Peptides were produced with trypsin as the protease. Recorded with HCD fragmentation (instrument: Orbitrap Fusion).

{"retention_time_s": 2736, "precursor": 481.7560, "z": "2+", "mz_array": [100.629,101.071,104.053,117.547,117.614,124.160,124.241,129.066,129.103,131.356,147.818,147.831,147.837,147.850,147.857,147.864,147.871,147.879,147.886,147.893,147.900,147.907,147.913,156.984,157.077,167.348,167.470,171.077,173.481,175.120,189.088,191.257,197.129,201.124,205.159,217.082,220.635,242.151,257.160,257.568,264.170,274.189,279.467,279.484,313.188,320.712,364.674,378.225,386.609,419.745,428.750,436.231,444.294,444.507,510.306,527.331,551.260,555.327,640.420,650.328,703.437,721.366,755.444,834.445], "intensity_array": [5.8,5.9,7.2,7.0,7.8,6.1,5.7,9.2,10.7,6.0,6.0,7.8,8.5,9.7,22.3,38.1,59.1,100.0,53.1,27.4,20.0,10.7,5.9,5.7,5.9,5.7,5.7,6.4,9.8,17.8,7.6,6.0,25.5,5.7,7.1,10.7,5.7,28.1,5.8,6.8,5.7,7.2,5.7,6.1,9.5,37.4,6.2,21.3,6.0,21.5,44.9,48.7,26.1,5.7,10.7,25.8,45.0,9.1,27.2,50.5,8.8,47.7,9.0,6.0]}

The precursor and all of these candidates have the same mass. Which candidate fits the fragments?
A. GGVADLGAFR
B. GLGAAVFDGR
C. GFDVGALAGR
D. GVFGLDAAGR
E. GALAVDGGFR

Option E: GALAVDGGFR.

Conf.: confident, 99%
Identified fragments:
175.120,y1
436.231,y4
551.260,y5
650.328,y6
721.366,y7
834.445,y8
129.066,b2
242.151,b3
313.188,b4
101.071,a2